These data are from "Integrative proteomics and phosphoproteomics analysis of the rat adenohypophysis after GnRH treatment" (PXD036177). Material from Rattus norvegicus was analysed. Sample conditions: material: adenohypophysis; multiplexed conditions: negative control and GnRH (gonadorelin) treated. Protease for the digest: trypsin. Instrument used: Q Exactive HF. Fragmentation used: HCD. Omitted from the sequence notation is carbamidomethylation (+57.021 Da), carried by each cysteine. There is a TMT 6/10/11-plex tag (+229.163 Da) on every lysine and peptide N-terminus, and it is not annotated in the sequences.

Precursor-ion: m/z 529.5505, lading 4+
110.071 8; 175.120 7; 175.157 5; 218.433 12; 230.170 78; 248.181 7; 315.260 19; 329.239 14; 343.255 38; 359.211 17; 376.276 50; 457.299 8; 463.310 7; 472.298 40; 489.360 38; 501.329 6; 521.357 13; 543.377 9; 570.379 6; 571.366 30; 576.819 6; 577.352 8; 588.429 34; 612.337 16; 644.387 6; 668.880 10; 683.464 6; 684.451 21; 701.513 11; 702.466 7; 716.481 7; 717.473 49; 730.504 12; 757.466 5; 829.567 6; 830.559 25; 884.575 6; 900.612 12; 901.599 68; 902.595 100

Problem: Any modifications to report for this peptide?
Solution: None.

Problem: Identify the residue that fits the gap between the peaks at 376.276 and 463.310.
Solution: A difference of 87.034 is observed; it matches serine (S), residue mass 87.032.

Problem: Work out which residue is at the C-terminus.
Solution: Lysine [K].

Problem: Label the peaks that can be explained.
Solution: y1 +K = 376.276, y2 +S = 463.310, y3 +N = 577.352, b6^2 = 576.819, b7^2 +A = 612.337, b8^2 +I = 668.880, b2-18 = 684.451, whole tag = 230.170

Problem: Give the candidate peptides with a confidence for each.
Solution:
1) DKFTDSAIAMNSK	very high

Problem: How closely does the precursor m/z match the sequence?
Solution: With a calculated m/z of 529.5485, the error comes to +3.7 ppm.

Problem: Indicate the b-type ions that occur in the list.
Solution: b6, b7 and b8.

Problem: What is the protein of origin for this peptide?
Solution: Ataxin 2-like (Atxn2l, A0A0G2JYE0), residues 204 to 216; it is shared, with other genes numbering 1.

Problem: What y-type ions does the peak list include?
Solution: y1, y2 and y3.